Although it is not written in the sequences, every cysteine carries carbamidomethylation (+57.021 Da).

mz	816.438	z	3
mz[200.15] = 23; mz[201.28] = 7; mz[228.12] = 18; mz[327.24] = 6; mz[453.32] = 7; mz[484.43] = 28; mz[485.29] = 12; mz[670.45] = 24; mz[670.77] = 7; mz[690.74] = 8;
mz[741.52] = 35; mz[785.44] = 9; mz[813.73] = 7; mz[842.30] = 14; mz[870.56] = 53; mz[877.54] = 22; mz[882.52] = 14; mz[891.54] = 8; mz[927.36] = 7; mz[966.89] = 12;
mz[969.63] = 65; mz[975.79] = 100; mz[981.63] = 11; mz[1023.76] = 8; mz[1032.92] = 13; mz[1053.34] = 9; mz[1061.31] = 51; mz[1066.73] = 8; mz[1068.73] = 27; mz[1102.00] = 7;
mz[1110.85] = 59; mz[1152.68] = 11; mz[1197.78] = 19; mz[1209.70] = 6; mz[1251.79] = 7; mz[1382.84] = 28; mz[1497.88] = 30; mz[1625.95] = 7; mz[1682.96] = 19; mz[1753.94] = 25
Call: NIVGNPVAGKDGQEVVEAWPVIR
Est. probability: 0.99
Modifications: none; Elemental formula: C109H175N31O33; Bonds covered: 17 of 22; Order taken from the database: N1-I2, G12-Q13, P20-R23
Fragment annotation: 200.15 is a(2), 228.12 is b(2), 327.24 is b(3), 484.43 is y(4), 485.29 is y(4) 13C, 670.45 is y(5), 690.74 is b(14)²⁺, 741.52 is y(6), 813.73 is y(14)²⁺, 842.30 is y(15)²⁺, 870.56 is y(7), 877.54 is y(16)²⁺, 927.36 is y(17)²⁺, 969.63 is y(8), 975.79 is y(18)²⁺, 1023.76 is y(19)-H2O²⁺, 1032.92 is y(19)²⁺, 1061.31 is y(20)²⁺, 1068.73 is y(9), 1110.85 is y(21)²⁺, 1197.78 is y(10), 1382.84 is y(12), 1497.88 is y(13), 1625.95 is y(14), 1682.96 is y(15), 1753.94 is y(16)

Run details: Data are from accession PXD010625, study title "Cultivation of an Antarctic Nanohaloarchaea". Recorded for this sample: run type: fraction series; organism: Candidatus Nanohaloarchaeum antarcticus with Halorubrum lacusprofundi (enrichment co-culture); material: cells (whole cell protein extract); extract: SDS-PAGE gel slice, in-gel trypsin digest; fraction: gel slice 52-95 kDa. The enzyme used for digestion was trypsin. The spectra were recorded on Orbitrap Fusion Lumos. Low-resolution MS/MS; allow 0.5 m/z on fragment masses.